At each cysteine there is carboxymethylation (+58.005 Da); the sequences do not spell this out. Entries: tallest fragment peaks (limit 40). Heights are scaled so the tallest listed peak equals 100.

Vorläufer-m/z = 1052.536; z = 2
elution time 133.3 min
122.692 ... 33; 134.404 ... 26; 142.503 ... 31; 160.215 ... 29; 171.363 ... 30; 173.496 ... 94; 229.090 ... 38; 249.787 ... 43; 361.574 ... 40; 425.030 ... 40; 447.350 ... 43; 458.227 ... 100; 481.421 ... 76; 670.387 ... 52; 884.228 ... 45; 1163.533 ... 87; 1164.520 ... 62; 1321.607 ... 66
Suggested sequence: ISEQIVIGTPGTVLDWCSK
Assignment confidence: tentative
Measured neutral mass: 2103.057 Da
Fragment ions:
122.692 ... 33 = ?; 134.404 ... 26 = ?; 142.503 ... 31 = ?; 160.215 ... 29 = ?; 171.363 ... 30 = ?; 173.496 ... 94 = ?; 229.090 ... 38 = ?; 249.787 ... 43 = ?; 361.574 ... 40 = ?; 425.030 ... 40 = ?; 447.350 ... 43 = ?; 458.227 ... 100 = b4; 481.421 ... 76 = ?; 670.387 ... 52 = b6; 884.228 ... 45 = ?; 1163.533 ... 87 = y10; 1164.520 ... 62 = ?; 1321.607 ... 66 = y12

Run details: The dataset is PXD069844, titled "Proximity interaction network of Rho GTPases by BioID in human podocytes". Biological source: Homo sapiens. The sample: material: immortalized podocytes, streptavidin pulldown. Digestion was done with trypsin. Tandem mass spectra were obtained on Orbitrap Fusion.